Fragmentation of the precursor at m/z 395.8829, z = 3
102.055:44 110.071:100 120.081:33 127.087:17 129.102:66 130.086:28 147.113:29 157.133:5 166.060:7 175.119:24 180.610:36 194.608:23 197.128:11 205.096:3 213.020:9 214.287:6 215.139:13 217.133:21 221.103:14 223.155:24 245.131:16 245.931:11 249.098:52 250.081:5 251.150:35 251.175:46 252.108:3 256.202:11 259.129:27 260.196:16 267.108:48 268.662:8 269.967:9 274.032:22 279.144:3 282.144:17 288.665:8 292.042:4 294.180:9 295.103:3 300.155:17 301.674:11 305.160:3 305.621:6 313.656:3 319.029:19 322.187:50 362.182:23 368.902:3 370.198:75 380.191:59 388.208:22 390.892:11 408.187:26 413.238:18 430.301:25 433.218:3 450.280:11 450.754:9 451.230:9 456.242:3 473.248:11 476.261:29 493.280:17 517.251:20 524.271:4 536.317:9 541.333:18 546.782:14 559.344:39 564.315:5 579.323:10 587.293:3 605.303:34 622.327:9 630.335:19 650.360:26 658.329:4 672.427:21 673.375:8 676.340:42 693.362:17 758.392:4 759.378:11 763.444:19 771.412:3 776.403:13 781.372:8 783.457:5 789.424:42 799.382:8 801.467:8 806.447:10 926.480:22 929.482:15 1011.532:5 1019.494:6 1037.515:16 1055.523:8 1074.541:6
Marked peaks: 175.119 -> y1 +R; 322.187 -> y2 +F; 622.327 -> y4 +EK(carb); 806.447 -> y6 +LA; 380.191 -> b3 +LEH; 493.280 -> b4 +L; 564.315 -> b5 +A; 693.362 -> b6 +E; 1011.532 -> b8 +K(carb)F; 305.160 -> y2-NH3; 476.261 -> y3-NH3; 605.303 -> y4-NH3; 676.340 -> y5-NH3; 789.424 -> y6-NH3; 926.480 -> y7-NH3; 1055.523 -> y8-NH3; 362.182 -> b3-H2O; 215.139 -> a2; 536.317 -> a5; 451.230 -> int(EHLA); 102.055 -> imm(E); 110.071 -> imm(H); 120.081 -> imm(F)
Suggested sequence: LEHLAEK(carb)FR [0.90]
Modifications: carbamylation on K7
Formula: C53H84N16O15
Intensity explained: 33%
Bonds covered: 6 of 8
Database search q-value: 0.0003
Protein's organism: Mus musculus

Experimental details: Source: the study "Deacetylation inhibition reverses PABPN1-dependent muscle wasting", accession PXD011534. The sample is from Mus musculus. The sample: genotype: PABPN1 knockdown (shRNA); extract: acetyl-lysine peptide enrichment. Protease used: trypsin. The data come from Q Exactive.